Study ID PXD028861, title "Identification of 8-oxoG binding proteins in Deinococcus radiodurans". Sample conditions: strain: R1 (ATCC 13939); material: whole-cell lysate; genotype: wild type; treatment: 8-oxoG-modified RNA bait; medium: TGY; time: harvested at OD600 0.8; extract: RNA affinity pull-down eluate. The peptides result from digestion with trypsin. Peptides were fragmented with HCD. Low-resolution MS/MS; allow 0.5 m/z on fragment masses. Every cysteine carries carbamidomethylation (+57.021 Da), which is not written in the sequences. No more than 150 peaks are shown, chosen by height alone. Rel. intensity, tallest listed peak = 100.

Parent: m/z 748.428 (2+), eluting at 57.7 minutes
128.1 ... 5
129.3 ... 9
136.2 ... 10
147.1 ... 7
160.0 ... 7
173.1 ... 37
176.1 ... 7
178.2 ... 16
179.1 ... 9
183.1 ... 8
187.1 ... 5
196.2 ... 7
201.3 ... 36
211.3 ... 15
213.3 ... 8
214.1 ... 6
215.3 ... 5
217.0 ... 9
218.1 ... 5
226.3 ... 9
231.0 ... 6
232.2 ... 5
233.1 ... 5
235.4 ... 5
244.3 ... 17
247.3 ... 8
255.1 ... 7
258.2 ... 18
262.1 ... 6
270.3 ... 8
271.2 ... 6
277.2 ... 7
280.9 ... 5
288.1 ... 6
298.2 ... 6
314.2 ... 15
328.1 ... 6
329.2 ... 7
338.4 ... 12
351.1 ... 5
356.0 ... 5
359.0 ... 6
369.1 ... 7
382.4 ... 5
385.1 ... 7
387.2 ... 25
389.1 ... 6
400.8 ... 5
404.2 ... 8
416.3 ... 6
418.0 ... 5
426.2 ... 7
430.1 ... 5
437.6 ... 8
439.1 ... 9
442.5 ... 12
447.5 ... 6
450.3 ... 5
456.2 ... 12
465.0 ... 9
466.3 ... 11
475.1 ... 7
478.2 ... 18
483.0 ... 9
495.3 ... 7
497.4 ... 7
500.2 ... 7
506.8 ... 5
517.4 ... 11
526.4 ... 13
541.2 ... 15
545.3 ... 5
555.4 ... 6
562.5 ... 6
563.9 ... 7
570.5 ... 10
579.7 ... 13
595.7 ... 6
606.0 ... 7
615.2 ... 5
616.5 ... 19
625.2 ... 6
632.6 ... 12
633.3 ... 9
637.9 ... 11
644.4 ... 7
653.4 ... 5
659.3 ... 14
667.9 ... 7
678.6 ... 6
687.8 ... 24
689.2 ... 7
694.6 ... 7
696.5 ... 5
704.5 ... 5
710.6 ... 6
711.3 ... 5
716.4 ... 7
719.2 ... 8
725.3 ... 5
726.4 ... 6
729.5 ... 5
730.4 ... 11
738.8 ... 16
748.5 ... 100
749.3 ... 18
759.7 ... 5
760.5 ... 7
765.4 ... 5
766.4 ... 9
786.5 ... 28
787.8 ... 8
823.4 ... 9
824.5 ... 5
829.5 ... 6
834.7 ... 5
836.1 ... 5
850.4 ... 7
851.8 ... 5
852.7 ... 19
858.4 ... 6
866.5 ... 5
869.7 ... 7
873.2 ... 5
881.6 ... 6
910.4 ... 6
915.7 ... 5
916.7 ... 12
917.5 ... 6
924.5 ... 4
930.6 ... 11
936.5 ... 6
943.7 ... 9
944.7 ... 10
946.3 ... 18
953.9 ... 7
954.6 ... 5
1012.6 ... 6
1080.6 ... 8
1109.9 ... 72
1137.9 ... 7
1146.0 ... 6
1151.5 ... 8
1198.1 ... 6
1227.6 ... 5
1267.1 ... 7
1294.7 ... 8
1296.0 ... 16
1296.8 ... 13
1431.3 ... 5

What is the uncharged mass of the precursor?
(m/z − 1.00728) × 2 = 1494.841 Da.

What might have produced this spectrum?
TVGEPIIVAQNVQK
Certainty: near certain, 99%

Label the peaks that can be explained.
1109.9 is y10, 173.1 is a2, 201.3 is b2, 786.5 is y7, 387.2 is b4, 687.8 is y6, 616.5 is y5, 258.2 is b3, 1296.0 is y12, 466.3 is b5-H2O, 129.3 is y1-H2O, 183.1 is b2-H2O, 147.1 is y1, 710.6 is b7, 881.6 is y8-H2O